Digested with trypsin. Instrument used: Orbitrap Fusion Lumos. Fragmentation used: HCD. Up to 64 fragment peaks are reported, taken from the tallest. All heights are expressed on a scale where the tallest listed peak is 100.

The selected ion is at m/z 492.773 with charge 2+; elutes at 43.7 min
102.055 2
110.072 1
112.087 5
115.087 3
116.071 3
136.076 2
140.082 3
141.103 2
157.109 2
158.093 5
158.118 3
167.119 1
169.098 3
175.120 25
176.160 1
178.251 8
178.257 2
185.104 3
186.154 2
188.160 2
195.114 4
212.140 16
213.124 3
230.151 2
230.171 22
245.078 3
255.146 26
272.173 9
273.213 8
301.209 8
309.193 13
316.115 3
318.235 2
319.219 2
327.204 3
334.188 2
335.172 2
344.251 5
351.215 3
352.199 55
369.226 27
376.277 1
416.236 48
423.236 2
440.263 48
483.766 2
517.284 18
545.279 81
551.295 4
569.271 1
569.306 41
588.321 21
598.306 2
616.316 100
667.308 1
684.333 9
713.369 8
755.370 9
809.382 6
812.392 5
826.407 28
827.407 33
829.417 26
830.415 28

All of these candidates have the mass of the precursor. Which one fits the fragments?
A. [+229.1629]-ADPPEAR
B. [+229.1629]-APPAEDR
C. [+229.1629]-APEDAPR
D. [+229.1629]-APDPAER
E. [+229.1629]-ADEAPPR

The answer is [+229.1629]-ADEAPPR, option E. Number of matched b and y ions: 5 for A, 3 for B, 5 for C, 3 for D and 11 for E.

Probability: 0.99
Annotated peaks: 616.316 [b4]; 545.279 [b3]; 352.199 [y3-NH3]; 416.236 [b2]; 440.263 [y4]; 569.306 [y5]; 369.226 [y3]; 255.146 [y2-NH3]; 175.120 [y1]; 230.171 [whole tag]; 588.321 [a4]; 517.284 [a3]; 684.333 [y6]; 272.173 [y2]; 301.209 [b1]; 273.213 [a1]; 713.369 [b5]; 158.093 [y1-NH3]; 112.087 [immonium R-NH3]; 551.295 [y5-H2O]; 195.114 [internal PP]; 169.098 [internal AP]; 316.115 [internal DEA]; 351.215 [y3-H2O]; 245.078 [internal DE]; 598.306 [b4-H2O]; 141.103 [internal AP-CO]; 483.766 [precursor-H2O(2+)]; 102.055 [immonium E]; 423.236 [y4-NH3]; 157.109 [y1-H2O]; 667.308 [y6-NH3]; 167.119 [internal PP-CO]